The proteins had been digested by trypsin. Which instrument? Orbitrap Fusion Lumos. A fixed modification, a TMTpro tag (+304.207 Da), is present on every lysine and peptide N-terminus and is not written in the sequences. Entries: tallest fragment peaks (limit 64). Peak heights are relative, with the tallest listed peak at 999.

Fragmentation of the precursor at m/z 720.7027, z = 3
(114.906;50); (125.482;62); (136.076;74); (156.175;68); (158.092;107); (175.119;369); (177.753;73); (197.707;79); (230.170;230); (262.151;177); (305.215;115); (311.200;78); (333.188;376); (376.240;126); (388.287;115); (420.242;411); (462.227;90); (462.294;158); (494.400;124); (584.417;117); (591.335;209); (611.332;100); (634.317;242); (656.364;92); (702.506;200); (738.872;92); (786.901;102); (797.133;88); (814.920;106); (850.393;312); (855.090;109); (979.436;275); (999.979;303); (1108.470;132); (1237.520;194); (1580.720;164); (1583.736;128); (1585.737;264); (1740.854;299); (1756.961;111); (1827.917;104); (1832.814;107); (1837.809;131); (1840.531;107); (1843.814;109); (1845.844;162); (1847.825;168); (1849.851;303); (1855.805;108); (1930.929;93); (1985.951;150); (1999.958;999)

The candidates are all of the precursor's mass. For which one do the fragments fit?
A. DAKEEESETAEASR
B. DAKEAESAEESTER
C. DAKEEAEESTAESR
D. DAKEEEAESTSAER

Best fit: A
Matching the b and y ions to the spectrum gives 14 for A, 7 for B, 11 for C and 11 for D.

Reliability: high, 99%
Fragment matches: y1-NH3 = 158.092, y1 = 175.119, y2 = 262.151, tag ion = 305.215, y3 = 333.188, b1 = 420.242, y4 = 462.227, b3(2+) = 462.294, b5(2+) = 591.335, y6 = 634.317, y8 = 850.393, y9 = 979.436, y10 = 1108.470, y11 = 1237.520, y13 = 1740.854, b11 = 1827.917